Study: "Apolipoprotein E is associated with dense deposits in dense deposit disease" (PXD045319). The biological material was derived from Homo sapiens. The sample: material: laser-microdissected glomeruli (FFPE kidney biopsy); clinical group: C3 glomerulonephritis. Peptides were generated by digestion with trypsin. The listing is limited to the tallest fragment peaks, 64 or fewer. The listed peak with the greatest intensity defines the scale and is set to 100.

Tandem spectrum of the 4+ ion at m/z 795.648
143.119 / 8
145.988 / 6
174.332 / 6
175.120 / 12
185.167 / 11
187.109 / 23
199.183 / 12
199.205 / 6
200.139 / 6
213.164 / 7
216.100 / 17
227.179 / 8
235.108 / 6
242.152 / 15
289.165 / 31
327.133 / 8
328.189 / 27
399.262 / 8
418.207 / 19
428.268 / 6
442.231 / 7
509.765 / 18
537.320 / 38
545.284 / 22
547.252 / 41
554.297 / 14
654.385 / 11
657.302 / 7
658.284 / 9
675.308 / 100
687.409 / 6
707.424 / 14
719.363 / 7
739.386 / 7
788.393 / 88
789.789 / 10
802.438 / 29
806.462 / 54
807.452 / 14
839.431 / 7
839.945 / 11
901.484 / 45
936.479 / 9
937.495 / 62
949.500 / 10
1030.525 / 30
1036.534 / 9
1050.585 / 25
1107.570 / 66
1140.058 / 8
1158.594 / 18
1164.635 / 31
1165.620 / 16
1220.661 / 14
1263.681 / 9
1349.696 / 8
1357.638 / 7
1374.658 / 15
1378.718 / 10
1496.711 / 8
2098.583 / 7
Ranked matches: {"SSKLTK[Acetyl]DFSALESQLQDTQELLQEENR": "70%", "SSK[Acetyl]LTKDFSALESQLQDTQELLQEENR": "15%", "[Acetyl]-SSKLTKDFSALESQLQDTQELLQEENR": "5%"}
The peaks do not settle the modification site.
From protein: Myosin-9 (MYH9, P35579); Residues: 1296-1322; Precursor neutral mass: 3178.563 Da
Interpreted peaks (first sequence): 143.12 imm(K(ac)), 175.12 y1+, 199.18 LL-CO internal, 216.10 SQ internal, 227.18 LL internal, 235.11 FS internal, 242.15 QL internal, 289.17 y2+, 418.21 y3+, 442.23 y7-H2O++, 509.77 b9-H2O++, 545.28 b10-H2O++, 547.25 y4+, 554.30 b10++, 657.30 y5-H2O+, 658.28 y5-NH3+, 675.31 y5+, 687.41 b6+, 788.39 y6+, 802.44 b7+, 839.43 b15++, 901.48 y7+, 949.50 b8+, 1030.53 y8+, 1036.53 b9+, 1107.57 b10+, 1140.06 b20++, 1158.59 y9+, 1220.66 b11+, 1349.70 b12+, 1357.64 y11-NH3+, 1374.66 y11+